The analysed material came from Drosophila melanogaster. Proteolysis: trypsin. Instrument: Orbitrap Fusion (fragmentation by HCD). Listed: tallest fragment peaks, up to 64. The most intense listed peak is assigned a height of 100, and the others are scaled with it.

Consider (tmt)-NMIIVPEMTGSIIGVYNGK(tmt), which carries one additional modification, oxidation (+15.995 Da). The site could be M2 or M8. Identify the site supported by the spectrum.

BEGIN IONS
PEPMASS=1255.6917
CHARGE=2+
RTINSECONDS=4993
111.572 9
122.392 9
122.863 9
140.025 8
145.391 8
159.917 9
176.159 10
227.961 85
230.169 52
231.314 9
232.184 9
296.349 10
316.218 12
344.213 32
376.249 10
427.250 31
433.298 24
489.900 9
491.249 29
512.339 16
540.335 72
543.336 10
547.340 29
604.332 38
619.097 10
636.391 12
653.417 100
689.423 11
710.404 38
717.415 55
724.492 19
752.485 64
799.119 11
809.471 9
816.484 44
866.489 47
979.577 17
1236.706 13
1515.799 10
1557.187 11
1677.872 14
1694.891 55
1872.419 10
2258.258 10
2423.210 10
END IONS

The modification is assigned to M2: (tmt)-NM(ox)IIVPEMTGSIIGVYNGK(tmt). On the basis of b4 at 717.415, b5 at 816.484 and y14 at 1694.891, the site that fits is M2, not M8.

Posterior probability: 0.99
Fragment ions:
433.298,y2
547.340,y3
710.404,y4
809.471,y5
866.489,y6
979.577,y7
1236.706,y10
1694.891,y14
344.213,b1
491.249,b2
604.332,b3
717.415,b4
816.484,b5
1677.872,y14-NH3
427.250,b2-CH4SO
540.335,b3-CH4SO
653.417,b4-CH4SO
752.485,b5-CH4SO
316.218,a1
689.423,a4
230.169,cleaved tag